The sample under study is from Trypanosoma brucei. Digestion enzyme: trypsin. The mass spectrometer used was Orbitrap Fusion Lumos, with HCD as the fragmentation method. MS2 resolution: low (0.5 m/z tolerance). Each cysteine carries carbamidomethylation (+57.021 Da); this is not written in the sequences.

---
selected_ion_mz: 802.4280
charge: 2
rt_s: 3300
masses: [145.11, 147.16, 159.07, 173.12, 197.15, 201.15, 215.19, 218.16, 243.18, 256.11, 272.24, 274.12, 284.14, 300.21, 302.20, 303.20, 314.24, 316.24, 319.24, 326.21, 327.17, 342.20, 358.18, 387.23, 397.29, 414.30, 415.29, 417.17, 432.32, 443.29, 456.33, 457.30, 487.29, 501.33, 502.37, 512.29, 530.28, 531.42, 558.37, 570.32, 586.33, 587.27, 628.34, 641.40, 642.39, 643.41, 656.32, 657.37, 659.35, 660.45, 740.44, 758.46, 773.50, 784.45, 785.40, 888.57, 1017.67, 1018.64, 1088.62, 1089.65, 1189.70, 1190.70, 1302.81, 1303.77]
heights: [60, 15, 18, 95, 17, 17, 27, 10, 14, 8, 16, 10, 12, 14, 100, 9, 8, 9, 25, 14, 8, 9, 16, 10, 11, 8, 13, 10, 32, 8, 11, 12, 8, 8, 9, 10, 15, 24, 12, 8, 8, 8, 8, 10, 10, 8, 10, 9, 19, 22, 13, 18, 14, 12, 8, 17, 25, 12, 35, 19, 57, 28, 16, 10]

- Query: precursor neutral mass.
  The m/z less the proton mass (1.00728), all multiplied by 2, is 1602.841 Da.

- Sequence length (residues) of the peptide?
  It has 15 residues.

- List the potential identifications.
  TAEITAEDIEVLTAK
Assignment confidence: 99%
Lower-ranked matches: none in contention

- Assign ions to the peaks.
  {"a2": 145.11, "y1": 147.16, "b2": 173.12, "y2-17": 201.15, "y2": 218.16, "a3": 274.12, "b3-18": 284.14, "b3": 302.20, "y3": 319.24, "a4": 387.23, "b4-18": 397.29, "y4-18": 414.30, "b4": 415.29, "y4": 432.32, "y5": 531.42, "b6-17": 570.32, "b6": 587.27, "y6": 660.45, "y7": 773.50, "y8": 888.57, "y9": 1017.67, "y9 iso1": 1018.64, "y10": 1088.62, "y10 iso1": 1089.65, "y11": 1189.70, "y11 iso1": 1190.70, "y12": 1302.81, "y12 iso1": 1303.77}

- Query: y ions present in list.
  y1, y2, y3, y4, y5, y6, y7, y8, y9, y10, y11 and y12.

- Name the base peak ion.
  The peak at m/z 302.20 belongs to b3, i.e. the first 3 residues (TAE), charge 1+.

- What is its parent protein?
  J domain-containing protein (Tb11.02.2460, Q385T3), residues 274 to 288.

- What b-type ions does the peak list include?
  b2, b3, b4 and b6.